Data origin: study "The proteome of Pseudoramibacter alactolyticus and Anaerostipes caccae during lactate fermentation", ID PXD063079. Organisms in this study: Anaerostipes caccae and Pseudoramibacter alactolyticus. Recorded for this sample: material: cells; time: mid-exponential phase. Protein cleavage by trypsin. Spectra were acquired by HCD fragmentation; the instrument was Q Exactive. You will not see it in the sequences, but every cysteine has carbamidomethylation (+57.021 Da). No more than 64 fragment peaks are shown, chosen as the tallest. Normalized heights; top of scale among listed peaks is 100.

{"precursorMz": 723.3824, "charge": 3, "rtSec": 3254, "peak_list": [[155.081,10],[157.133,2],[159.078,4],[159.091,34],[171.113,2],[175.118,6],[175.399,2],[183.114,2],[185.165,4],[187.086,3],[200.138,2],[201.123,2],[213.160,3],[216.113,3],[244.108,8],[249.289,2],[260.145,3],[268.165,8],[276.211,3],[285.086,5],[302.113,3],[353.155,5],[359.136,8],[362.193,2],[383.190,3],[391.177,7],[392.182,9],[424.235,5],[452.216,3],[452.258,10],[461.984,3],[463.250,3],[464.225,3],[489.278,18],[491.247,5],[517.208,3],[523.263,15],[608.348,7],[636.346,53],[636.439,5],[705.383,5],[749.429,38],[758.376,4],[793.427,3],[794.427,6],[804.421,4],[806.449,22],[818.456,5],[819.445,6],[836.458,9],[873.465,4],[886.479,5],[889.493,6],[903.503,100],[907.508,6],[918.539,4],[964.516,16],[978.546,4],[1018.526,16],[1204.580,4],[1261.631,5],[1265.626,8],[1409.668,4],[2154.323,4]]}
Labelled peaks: 175.118 = y1 +R, 489.278 = y4 +SLN, 806.449 = y7 +GLF, 903.503 = y8 +P, 452.258 = y8²⁺, 1018.526 = y9 +D, 1261.631 = y11 +GW, 353.155 = b4, 523.263 = b6 +VA, 636.346 = b7 +L, 749.429 = b8 +I, 836.458 = b9 +S, 907.508 = b10 +A, 964.516 = b11 +G, 1265.626 = b13 +WD, 886.479 = y8-NH3, 758.376 = y14-NH3²⁺, 818.456 = b9-H2O, 889.493 = b10-H2O, 608.348 = a7, 155.081 = int. PG, 171.113 = int. VA, 183.114 = int. IS-H2O, 201.123 = int. IS, 216.113 = int. GW-CO, 244.108 = int. GW, 268.165 = int. PGL, 302.113 = int. WD, 359.136 = int. GWD, 383.190 = int. DPGL, 159.091 = imm(W)
Plausible peptides: {"AGSHVALISAGWDPGLFSLNR": 0.99}
Modifications: none
Calculated monoisotopic mass: 2167.1174 Da
Error: +3.7 ppm
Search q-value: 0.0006
From protein: Meso-diaminopimelate D-dehydrogenase (HMP0721_2253, E6MJR8)
Taxon: Pseudoramibacter alactolyticus
Measured neutral mass: 2167.125 Da